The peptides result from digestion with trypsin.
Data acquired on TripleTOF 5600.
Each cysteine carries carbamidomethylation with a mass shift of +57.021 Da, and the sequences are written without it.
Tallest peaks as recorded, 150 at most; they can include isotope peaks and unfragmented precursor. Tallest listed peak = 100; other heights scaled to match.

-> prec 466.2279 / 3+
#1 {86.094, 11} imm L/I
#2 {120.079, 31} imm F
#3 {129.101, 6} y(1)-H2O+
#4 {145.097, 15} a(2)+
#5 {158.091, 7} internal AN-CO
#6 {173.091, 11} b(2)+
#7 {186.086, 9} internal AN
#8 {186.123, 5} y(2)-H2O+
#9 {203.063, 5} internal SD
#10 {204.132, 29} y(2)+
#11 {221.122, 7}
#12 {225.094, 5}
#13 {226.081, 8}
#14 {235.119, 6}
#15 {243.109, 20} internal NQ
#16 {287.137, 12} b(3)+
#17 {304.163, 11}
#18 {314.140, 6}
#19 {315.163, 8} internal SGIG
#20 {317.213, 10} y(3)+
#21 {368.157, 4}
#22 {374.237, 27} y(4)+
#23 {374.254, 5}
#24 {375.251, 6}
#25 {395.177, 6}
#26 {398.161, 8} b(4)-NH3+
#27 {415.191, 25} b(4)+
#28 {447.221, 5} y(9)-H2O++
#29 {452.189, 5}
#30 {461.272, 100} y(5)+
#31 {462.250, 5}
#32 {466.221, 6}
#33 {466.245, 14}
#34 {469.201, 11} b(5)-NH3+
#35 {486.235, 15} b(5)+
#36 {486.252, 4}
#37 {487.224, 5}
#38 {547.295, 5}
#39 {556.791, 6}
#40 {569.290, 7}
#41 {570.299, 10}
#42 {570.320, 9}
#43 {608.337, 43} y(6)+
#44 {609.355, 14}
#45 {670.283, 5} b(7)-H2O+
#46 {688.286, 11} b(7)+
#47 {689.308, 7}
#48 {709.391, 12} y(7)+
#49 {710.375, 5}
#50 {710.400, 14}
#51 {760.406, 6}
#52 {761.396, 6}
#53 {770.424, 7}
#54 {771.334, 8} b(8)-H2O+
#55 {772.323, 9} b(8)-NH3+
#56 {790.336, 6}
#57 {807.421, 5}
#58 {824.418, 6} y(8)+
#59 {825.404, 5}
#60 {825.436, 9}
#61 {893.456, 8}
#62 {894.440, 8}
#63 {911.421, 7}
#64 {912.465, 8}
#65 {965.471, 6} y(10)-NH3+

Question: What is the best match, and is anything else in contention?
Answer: {"TANQASDTFSGIGK": "99%"}

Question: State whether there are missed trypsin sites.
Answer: No missed sites.

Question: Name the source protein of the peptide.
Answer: Adipogenesis regulatory factor (ADIRF, Q15847), residues 57 to 70.

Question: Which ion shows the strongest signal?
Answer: m/z 461.272, ion y(5)+, the last 5 residues (SGIGK), charge 1+.